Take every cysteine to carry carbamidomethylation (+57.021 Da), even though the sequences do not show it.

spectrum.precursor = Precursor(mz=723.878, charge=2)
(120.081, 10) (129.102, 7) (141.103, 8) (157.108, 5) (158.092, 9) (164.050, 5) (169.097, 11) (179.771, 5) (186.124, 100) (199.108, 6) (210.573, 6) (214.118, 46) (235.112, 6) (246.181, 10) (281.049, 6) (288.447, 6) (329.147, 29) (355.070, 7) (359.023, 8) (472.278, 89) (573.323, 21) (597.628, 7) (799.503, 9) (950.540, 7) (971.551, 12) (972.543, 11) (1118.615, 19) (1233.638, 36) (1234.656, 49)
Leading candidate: NVDFGDILTPEVK
Certainty: high, 99%
Monoisotopic mass: 1445.7402 Da | Share of listed intensity explained: 72% | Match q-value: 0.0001 | From protein: Ubiquitin carboxyl-terminal hydrolase 39 (LOC113494520, A0A7E5VK76) | Location: 404-416 | Organism: Trichoplusia ni | Observed mass: 1445.741 Da | Order taken from the database: N1-V2, G5-D6, P10-E11, V12-K13
Peaks accounted for:
mz,ion
246.18,y2
472.28,y4
573.32,y5
799.50,y7
971.55,y9
1118.62,y10
1233.64,y11
214.12,b2
329.15,b3
129.10,y1-H2O
186.12,a2
199.11,internal-TP
120.08,imm. F

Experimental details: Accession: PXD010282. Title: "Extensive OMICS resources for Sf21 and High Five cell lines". The study's record names Spodoptera frugiperda and Trichoplusia ni. Sample details: strain: High Five; material: cells; extract: tryptic peptides, high pH reversed-phase prefractionated; method: MaxQuant Andromeda peak list, HCD FTMS. Proteins were digested with trypsin. Processing: isotope clusters collapsed and converted to charge 1; other peaks left as measured.